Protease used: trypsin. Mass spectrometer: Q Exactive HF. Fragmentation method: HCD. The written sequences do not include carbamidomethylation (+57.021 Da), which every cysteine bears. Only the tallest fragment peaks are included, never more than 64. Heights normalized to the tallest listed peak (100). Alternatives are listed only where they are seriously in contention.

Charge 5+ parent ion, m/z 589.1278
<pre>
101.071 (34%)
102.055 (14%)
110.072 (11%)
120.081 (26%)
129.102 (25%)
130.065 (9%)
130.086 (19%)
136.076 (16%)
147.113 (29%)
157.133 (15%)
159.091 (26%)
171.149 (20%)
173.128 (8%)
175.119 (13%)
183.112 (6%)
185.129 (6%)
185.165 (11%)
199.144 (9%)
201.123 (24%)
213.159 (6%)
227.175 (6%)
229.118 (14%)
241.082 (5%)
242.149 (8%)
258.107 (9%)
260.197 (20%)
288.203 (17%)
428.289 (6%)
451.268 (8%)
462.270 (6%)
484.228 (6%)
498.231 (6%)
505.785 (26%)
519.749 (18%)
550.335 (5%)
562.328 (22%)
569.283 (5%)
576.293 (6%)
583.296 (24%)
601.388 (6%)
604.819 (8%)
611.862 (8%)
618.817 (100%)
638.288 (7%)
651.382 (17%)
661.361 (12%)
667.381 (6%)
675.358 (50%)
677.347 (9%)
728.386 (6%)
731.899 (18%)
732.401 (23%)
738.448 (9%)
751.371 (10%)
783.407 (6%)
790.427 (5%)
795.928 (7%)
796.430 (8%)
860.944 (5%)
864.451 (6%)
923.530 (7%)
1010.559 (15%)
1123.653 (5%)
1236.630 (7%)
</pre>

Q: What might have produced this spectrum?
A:
1. VVWHNRPFEAIIQEVLSGQHDLLLK, near certain, 99%

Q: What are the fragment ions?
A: 101.071 is immonium Q, 102.055 is immonium E, 110.072 is immonium H, 120.081 is immonium F, 129.102 is y1-H2O, 130.086 is y1-NH3, 147.113 is y1, 157.133 is internal-AI-CO, 159.091 is immonium W, 171.149 is a2, 173.128 is internal-LS-CO, 183.112 is internal-LS-H2O, 185.129 is internal-AI, 185.165 is internal-VL-CO, 199.144 is b2, 201.123 is internal-LS, 213.159 is internal-VL, 227.175 is internal-II, 229.118 is internal-EV, 242.149 is internal-IQ, 258.107 is internal-QE, 260.197 is y2, 462.270 is y8++, 505.785 is y9++, 562.328 is y10++, 583.296 is b9++, 601.388 is y5, 611.862 is y11++, 618.817 is b10++, 667.381 is y12-H2O++, 675.358 is b11++, 731.899 is b12++, 732.401 is b12++ isotope, 738.448 is y6, 795.928 is b13++, 796.430 is b13++ isotope, 923.530 is y8, 1010.559 is y9, 1123.653 is y10, 1236.630 is b10

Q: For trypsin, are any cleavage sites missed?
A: No missed sites.